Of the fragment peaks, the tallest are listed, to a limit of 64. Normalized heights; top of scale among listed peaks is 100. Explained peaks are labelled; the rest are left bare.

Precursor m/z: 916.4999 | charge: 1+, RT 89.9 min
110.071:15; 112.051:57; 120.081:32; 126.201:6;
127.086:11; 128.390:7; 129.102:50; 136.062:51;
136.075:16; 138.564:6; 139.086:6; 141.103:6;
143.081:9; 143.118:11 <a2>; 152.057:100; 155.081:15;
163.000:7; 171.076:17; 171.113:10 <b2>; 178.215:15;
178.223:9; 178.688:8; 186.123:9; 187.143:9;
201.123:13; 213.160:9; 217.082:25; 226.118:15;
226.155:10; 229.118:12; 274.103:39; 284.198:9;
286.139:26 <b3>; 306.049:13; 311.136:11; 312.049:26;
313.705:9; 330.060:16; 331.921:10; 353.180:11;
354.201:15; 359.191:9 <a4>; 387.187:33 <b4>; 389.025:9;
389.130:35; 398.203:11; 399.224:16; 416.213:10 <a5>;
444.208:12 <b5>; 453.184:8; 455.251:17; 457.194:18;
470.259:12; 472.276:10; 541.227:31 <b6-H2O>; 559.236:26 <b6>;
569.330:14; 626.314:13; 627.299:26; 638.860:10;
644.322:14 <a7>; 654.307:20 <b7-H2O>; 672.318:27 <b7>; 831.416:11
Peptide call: GLDTGDLLL
Est. probability: 99%
PTMs: none | Chemical formula: C40H69N9O15 | Matched intensity: 20% | Bond coverage: 6 of 8 | From protein: Cytosolic 10-formyltetrahydrofolate dehydrogenase (ALDH1L1, O75891) | Taxon: Homo sapiens | Measured neutral mass: 915.493 Da

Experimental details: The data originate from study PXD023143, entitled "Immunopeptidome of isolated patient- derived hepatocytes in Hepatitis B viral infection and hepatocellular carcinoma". The sample was prepared from Homo sapiens. Experimental condition: extract: HLA-I bound peptides (immunoprecipitation). No digest: the peptides were measured without adding a protease. Measured on Orbitrap Fusion Lumos (HCD).